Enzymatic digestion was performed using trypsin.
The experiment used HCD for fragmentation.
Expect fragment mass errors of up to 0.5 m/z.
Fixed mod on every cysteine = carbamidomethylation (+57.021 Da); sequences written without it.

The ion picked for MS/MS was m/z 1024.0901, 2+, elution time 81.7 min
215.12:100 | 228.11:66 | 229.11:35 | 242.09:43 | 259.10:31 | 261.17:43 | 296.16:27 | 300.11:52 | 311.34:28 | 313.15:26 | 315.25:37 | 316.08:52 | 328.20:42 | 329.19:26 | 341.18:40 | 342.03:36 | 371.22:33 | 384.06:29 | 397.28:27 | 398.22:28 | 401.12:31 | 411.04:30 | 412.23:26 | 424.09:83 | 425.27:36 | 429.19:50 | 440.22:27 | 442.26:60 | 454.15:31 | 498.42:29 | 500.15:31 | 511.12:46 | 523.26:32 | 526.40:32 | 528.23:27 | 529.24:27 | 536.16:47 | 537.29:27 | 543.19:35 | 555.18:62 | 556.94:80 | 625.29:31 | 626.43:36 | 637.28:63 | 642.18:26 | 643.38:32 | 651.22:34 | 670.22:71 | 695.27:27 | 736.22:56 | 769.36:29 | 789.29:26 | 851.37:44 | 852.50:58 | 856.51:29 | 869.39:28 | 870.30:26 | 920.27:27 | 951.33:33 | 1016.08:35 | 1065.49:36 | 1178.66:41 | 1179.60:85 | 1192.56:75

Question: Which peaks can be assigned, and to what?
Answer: y5 at 651.22; y7 +SL at 851.37; y9 +DV at 1065.49; y10 +L at 1178.66; b2 +TL at 215.12; b3 +I at 328.20; b4 +N at 442.26; b8 at 869.39; b8-NH3 at 852.50; a3 at 300.11

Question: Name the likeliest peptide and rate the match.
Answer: TLINISNILDVSLDYLLK
Confidence in the match: secure, 99%

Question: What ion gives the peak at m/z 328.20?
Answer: The peak at m/z 328.20 is b3: the first 3 residues (TLI), charge 1+.

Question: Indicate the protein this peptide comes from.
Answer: Uncharacterized HTH-type transcriptional regulator YqaE (yqaE, P45902), residues 45 to 62.

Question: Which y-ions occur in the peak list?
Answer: y5, y7, y9 and y10.